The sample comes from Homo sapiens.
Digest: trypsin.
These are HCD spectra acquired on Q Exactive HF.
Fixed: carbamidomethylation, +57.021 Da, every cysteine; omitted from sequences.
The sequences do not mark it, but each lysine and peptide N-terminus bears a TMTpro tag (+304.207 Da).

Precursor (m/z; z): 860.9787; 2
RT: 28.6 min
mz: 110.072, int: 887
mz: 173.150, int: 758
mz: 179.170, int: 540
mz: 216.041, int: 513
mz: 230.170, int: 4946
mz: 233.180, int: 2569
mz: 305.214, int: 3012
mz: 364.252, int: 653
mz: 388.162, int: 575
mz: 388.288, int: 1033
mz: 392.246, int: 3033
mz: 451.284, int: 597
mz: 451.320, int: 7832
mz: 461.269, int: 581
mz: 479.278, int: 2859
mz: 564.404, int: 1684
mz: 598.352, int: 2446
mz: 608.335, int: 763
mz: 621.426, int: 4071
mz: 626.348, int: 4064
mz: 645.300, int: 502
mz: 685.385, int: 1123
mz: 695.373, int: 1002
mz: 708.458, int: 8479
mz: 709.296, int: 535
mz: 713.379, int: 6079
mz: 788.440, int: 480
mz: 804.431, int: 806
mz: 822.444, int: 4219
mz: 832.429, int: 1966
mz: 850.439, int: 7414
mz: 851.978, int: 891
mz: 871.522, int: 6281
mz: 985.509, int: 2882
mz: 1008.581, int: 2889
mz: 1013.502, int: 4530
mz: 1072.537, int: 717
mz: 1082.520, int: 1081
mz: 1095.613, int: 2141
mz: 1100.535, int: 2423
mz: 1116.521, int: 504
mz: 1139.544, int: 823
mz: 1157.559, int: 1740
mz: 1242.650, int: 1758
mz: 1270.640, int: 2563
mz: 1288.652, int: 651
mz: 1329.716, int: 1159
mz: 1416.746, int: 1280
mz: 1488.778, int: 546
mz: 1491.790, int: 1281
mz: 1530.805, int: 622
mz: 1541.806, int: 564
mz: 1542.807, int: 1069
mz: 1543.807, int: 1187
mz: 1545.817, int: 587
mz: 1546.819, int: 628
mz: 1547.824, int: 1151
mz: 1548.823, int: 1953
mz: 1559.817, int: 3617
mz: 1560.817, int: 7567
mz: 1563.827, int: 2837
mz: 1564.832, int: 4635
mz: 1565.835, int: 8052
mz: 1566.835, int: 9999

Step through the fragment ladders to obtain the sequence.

A precursor at m/z 860.9787 with charge 2+ means a neutral mass of 1719.943 Da.

y ions, from the C-terminus, starting at water plus a proton (19.018):
y1 451.320: +432.302 = K(+304.21)
y2 564.404: +113.084 = L/I
y3 621.426: +57.022 = G
y4 708.458: +87.032 = S
y5 871.522: +163.064 = Y
y6 1008.581: +137.059 = H
y7 1095.613: +87.032 = S
y9 1329.716: +234.103 = possibly A + Y, or F + S, or H + P (order not shown)
Whole peptide (MH+) minus the last y ion: 391.23 = S with the terminal +304.21

The b series is read from the N-terminus and starts from a proton (1.007):
b1 392.246: +391.239 = S with the terminal +304.21
b2 479.278: +87.032 = S
b3 626.348: +147.070 = F
b4 713.379: +87.031 = S
b5 850.439: +137.060 = H
b6 1013.502: +163.063 = Y
b7 1100.535: +87.033 = S
b8 1157.559: +57.024 = G
b9 1270.640: +113.081 = L/I
MH+ - H2O - last b ion: 432.30 = K(+304.21)

matched_peptide = SSFSHYSGLK; calculated_mass = 1719.944 Da. Telling L from I takes more than these masses.

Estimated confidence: 99%
What each peak is:
451.320: y_1
564.404: y_2
621.426: y_3
708.458: y_4
871.522: y_5
1008.581: y_6
1095.613: y_7
1329.716: y_9
392.246: b_1
479.278: b_2
626.348: b_3
713.379: b_4
850.439: b_5
1013.502: b_6
1100.535: b_7
1157.559: b_8
1270.640: b_9
461.269: b_2-H2O
608.335: b_3-H2O
695.373: b_4-H2O
832.429: b_5-H2O
1082.520: b_7-H2O
1139.544: b_8-H2O
364.252: a_1
451.284: a_2
598.352: a_3
685.385: a_4
822.444: a_5
985.509: a_6
1072.537: a_7
1242.650: a_9
851.978: parent-H2O^2
388.162: internal SHY
110.072: imm(H)
305.214: intact tag